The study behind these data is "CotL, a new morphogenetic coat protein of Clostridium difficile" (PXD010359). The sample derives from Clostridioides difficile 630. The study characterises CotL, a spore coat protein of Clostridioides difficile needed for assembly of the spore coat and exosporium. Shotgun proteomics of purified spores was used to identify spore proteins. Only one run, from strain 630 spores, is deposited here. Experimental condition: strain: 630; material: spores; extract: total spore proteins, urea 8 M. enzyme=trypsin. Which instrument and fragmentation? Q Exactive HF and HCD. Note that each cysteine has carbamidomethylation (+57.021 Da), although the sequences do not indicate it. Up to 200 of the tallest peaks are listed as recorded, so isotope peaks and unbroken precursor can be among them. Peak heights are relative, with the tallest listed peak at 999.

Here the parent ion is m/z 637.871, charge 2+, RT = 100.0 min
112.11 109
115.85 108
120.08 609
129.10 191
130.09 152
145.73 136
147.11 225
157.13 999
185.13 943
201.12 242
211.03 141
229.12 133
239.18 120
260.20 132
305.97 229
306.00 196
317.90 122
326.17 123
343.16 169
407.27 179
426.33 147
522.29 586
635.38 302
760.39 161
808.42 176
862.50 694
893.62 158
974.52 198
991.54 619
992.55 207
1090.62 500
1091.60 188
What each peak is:
* 147.11 = y1 +K
* 260.20 = y2 +L
* 407.27 = y3 +F
* 522.29 = y4 +D
* 635.38 = y5 +I
* 862.50 = y7 +NI
* 991.54 = y8 +E
* 1090.62 = y9 +V
* 185.13 = b2 +LA
* 129.10 = y1-H2O
* 130.09 = y1-NH3
* 974.52 = y8-NH3
* 157.13 = a2
* 201.12 = internal VE-CO
* 229.12 = internal VE
* 343.16 = internal VEN
* 120.08 = imm(F)
* 992.55 = y8 isotope
ID: LAVENIIDFLK
Probability: 99%
Bond coverage: 8 of 10
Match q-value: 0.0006
Protein match: Phosphatase, 2C family (stp, Q182R8)
Taxon: Clostridioides difficile
Residues the ladder does not order: L1-A2, N5-I6